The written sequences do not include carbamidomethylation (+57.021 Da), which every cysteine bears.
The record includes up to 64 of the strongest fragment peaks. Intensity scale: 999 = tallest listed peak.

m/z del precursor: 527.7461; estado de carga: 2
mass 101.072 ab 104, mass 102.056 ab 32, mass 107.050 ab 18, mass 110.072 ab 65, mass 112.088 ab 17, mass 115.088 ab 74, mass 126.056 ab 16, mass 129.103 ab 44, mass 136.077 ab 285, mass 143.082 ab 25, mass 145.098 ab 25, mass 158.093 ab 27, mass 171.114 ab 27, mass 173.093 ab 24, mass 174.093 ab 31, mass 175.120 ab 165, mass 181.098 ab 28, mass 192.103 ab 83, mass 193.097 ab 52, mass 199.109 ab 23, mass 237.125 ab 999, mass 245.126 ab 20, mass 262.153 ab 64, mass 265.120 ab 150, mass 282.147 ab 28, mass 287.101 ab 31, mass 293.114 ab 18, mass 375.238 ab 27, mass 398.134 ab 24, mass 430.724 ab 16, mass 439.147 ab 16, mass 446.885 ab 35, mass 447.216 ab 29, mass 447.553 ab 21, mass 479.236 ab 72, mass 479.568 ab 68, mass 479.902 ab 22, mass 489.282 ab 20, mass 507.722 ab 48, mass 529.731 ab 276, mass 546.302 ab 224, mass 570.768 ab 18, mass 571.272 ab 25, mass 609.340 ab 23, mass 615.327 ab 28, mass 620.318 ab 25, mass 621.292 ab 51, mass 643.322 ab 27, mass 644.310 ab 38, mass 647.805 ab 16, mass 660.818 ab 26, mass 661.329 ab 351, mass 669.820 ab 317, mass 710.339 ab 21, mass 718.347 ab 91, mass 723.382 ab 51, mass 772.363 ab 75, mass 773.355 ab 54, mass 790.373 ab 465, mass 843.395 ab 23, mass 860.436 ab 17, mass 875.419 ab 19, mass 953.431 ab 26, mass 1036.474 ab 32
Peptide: TYEN(+0.98)GNISR [0.99]
Formula: C43H67N13O18
Mass error: +4.7 ppm
Intensity explained: 59%
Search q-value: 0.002
Measured neutral mass: 1053.478 Da
Residues the ladder does not order: none
Ions assigned: [(102.056, "imm E"), (112.088, "imm R-NH3"), (136.077, "imm Y"), (158.093, "y1-NH3"), (175.120, "y1"), (237.125, "a2"), (245.126, "y2-NH3"), (262.153, "y2"), (265.120, "b2"), (287.101, "int N(+0.98)GN"), (293.114, "int YE"), (375.238, "y3"), (489.282, "y4"), (546.302, "y5"), (643.322, "y6-H2O"), (644.310, "y6-NH3"), (661.329, "y6"), (772.363, "y7-H2O"), (790.373, "y7"), (953.431, "y8")]

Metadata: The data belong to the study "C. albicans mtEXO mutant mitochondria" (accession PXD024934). The sample was obtained from Candida albicans. Recorded for this sample: material: isolated mitochondria; extract: FASP trypsin digest. Protease: trypsin. Tandem mass spectra were obtained on LTQ Orbitrap Elite by means of HCD fragmentation.